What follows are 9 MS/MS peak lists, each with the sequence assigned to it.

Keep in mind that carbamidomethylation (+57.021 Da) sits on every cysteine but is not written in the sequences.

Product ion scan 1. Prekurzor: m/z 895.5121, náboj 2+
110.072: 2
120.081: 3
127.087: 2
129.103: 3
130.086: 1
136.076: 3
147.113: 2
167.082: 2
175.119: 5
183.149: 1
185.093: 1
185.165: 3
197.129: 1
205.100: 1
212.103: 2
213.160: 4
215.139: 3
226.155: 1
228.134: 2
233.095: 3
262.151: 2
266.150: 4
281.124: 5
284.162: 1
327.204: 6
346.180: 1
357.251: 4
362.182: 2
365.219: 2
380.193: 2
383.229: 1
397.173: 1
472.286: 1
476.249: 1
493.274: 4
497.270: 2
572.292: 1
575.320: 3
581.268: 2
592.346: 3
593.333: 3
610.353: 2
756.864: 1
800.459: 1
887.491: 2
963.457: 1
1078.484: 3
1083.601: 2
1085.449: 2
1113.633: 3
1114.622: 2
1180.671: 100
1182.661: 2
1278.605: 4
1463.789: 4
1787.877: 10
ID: VLNPSVPPVSGVATPSIR (confidence 0.90)
Calculated monoisotopic mass: 1789.0098 Da
Annotated peaks: 167.082 -> internal PS-18, 175.119 -> y1, 185.093 -> internal PS, 185.165 -> a2, 197.129 -> internal VP, 212.103 -> internal NP, 213.160 -> b2, 228.134 -> internal LN, 266.150 -> internal PSV-18, 284.162 -> internal PSV, 327.204 -> b3, 472.286 -> y4, 493.274 -> b5-18, 592.346 -> b6-18, 593.333 -> b6-17, 610.353 -> b6, 800.459 -> y8, 887.491 -> y9, 1083.601 -> y11, 1180.671 -> y12

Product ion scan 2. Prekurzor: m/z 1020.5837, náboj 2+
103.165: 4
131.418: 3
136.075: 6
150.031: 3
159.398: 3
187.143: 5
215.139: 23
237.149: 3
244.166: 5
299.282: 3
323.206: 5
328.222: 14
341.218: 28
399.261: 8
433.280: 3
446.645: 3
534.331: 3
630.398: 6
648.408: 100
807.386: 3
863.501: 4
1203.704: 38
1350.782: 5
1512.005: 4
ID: TLLAYQFPTMIIPPLPPK (confidence 0.90)
Calculated monoisotopic mass: 2039.1529 Da
Annotated peaks: 136.075 -> imm. Y, 187.143 -> a2, 215.139 -> b2, 244.166 -> y2, 323.206 -> y3-18, 328.222 -> b3, 341.218 -> y3, 399.261 -> b4, 534.331 -> y5-17, 648.408 -> y6, 1350.782 -> y12

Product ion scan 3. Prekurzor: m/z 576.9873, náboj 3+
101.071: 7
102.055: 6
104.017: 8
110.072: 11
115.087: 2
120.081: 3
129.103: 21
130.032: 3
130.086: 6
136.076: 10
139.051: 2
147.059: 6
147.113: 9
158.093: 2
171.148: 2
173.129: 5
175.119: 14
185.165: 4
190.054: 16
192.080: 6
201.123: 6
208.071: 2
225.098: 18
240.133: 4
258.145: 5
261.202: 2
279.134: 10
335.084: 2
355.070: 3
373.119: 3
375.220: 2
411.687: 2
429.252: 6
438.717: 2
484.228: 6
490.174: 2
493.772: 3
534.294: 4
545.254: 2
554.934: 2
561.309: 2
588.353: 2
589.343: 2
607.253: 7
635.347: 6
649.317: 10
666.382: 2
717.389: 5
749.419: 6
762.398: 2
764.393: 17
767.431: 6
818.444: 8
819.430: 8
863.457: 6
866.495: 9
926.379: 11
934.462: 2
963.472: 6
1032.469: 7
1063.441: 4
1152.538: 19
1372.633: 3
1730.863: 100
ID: KPTEPITVVETSSGRK (confidence 0.90)
Calculated monoisotopic mass: 1727.9418 Da
Annotated peaks: 102.055 -> imm. E, 129.103 -> y1-18, 130.086 -> y1-17, 147.113 -> y1, 429.252 -> y4-18, 534.294 -> y5, 635.347 -> y6, 666.382 -> b6, 749.419 -> b7-18, 764.393 -> y7, 767.431 -> b7, 863.457 -> y8, 866.495 -> b8

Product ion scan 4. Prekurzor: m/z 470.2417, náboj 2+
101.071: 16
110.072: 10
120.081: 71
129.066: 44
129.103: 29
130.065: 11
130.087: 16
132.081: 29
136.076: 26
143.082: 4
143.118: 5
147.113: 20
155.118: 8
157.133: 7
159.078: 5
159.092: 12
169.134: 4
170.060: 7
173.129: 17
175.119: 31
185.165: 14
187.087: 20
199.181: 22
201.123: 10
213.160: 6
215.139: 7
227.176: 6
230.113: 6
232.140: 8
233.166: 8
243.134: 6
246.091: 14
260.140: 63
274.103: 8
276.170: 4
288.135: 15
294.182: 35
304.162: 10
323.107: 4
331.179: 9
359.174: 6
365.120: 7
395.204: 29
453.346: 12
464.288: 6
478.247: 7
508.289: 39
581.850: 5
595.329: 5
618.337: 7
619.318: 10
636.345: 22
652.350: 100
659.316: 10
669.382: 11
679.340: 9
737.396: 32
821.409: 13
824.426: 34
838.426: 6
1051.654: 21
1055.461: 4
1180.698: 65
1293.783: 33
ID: TWGMGLFK (confidence 0.99)
Calculated monoisotopic mass: 938.4684 Da
Annotated peaks: 120.081 -> imm. F, 129.103 -> y1-18, 130.087 -> y1-17, 147.113 -> y1, 159.092 -> imm. W, 246.091 -> internal GMG, 260.140 -> a2, 276.170 -> y2-18, 288.135 -> b2, 294.182 -> y2, 359.174 -> internal GMGL, 464.288 -> y4, 595.329 -> y5, 652.350 -> y6, 821.409 -> y7-17, 838.426 -> y7

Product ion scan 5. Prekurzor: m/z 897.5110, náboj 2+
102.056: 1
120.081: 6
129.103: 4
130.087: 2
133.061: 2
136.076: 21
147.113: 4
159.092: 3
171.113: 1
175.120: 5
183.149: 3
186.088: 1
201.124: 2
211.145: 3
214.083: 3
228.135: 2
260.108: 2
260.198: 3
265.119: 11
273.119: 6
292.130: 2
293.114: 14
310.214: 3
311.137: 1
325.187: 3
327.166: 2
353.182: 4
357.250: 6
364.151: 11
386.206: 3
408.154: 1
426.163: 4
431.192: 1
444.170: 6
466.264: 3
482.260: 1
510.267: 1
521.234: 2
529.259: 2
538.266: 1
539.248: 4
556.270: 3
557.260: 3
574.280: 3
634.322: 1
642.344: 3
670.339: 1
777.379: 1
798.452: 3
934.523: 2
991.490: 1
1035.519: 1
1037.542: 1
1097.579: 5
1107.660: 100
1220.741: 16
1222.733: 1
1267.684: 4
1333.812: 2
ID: STTGNLLPIVIFSIYR (confidence 0.90)
Calculated monoisotopic mass: 1793.0087 Da
Annotated peaks: 120.081 -> imm. F, 136.076 -> imm. Y, 175.120 -> y1, 183.149 -> internal LP-28, 201.124 -> internal SI, 211.145 -> internal LP, 228.135 -> internal NL, 273.119 -> internal TGN, 310.214 -> internal PIV, 386.206 -> internal TGNL, 444.170 -> b5-17, 556.270 -> b6-18, 557.260 -> b6-17, 574.280 -> b6, 670.339 -> b7-17, 798.452 -> y6, 1107.660 -> y9, 1220.741 -> y10, 1333.812 -> y11

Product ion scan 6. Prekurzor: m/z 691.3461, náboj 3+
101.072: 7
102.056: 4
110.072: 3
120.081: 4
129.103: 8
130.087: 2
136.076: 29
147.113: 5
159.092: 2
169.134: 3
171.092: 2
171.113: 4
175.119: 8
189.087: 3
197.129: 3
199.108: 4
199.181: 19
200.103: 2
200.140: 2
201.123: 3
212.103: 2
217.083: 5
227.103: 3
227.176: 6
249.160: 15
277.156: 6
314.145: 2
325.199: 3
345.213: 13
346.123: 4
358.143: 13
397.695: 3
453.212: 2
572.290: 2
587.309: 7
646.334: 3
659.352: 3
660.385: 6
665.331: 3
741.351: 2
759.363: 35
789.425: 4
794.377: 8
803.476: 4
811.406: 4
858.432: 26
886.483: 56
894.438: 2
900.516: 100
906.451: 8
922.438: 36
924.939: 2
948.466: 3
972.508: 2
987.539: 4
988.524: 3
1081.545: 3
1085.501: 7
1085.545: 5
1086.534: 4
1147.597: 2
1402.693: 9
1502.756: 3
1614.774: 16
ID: PARPNEEQYTPEMLQLR (confidence 0.99)
Calculated monoisotopic mass: 2071.0157 Da
Annotated peaks: 101.072 -> imm. Q, 102.056 -> imm. E, 136.076 -> imm. Y, 175.119 -> y1, 325.199 -> b3, 358.143 -> internal PEM, 397.695 -> b7^2, 453.212 -> b8-17^2, 660.385 -> y5, 665.331 -> b6, 789.425 -> y6, 794.377 -> b7, 886.483 -> y7, 894.438 -> a8, 922.438 -> b8, 987.539 -> y8, 1085.501 -> b9

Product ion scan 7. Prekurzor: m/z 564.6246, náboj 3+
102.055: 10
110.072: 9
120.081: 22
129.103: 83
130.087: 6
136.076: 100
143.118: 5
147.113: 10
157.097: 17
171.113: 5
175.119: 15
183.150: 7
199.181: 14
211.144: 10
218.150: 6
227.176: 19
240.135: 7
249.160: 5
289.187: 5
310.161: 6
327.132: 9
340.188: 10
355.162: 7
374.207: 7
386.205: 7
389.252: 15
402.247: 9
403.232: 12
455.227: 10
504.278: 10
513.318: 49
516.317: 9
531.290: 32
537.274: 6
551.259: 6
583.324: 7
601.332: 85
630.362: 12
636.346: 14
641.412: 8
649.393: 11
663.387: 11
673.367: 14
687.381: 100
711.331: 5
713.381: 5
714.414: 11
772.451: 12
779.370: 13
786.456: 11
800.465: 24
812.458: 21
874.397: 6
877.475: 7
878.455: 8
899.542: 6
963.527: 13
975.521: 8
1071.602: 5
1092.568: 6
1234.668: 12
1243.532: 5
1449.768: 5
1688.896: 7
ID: GVVGGTEEYLGVENLR (confidence 0.99)
Calculated monoisotopic mass: 1690.8526 Da
Annotated peaks: 102.055 -> imm. E, 129.103 -> a2, 136.076 -> imm. Y, 143.118 -> internal LG-28, 157.097 -> b2, 171.113 -> internal LG, 175.119 -> y1, 402.247 -> y3, 531.290 -> y4, 630.362 -> y5, 687.381 -> y6, 711.331 -> b8-18, 800.465 -> y7, 874.397 -> b9-18, 963.527 -> y8, 1092.568 -> y9

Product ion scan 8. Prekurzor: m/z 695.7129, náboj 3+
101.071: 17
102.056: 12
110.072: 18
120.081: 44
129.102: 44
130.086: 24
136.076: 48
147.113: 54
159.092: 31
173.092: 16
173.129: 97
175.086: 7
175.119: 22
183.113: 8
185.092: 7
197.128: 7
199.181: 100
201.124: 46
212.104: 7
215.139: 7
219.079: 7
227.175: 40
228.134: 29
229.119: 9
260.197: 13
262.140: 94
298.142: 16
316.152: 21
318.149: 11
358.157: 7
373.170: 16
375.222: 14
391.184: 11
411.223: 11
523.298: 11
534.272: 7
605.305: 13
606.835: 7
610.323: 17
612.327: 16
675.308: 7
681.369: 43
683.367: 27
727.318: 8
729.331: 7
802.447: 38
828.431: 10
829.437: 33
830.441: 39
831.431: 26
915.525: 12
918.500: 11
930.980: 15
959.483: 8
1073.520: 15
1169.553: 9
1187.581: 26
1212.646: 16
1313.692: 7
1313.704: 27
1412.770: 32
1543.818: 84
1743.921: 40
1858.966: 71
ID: LLDSLMVTPSRPTVAIEDK (confidence 0.99)
Calculated monoisotopic mass: 2084.1187 Da
Annotated peaks: 102.056 -> imm. E, 129.102 -> y1-18, 130.086 -> y1-17, 147.113 -> y1, 199.181 -> a2, 227.175 -> b2, 262.140 -> y2, 298.142 -> internal LDS-18, 316.152 -> internal LDS, 373.170 -> y3-18, 391.184 -> y3, 411.223 -> b4-18, 606.835 -> y11^2, 1212.646 -> y11, 1313.704 -> y12, 1412.770 -> y13, 1543.818 -> y14, 1743.921 -> y16, 1858.966 -> y17

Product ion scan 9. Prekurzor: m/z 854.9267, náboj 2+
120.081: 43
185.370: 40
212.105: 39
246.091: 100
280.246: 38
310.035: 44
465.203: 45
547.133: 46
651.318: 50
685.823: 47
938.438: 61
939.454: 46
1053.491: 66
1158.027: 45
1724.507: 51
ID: NMLALIDGMVAGYNAR (confidence 0.90)
Calculated monoisotopic mass: 1707.8436 Da
Annotated peaks: 246.091 -> b2, 651.318 -> y6, 938.438 -> y9, 1053.491 -> y10

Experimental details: This sample is of Trypanosoma brucei origin. The enzyme used for digestion was trypsin. Instrument | Q Exactive. Processing: isotope clusters collapsed and converted to charge 1; other peaks left as measured.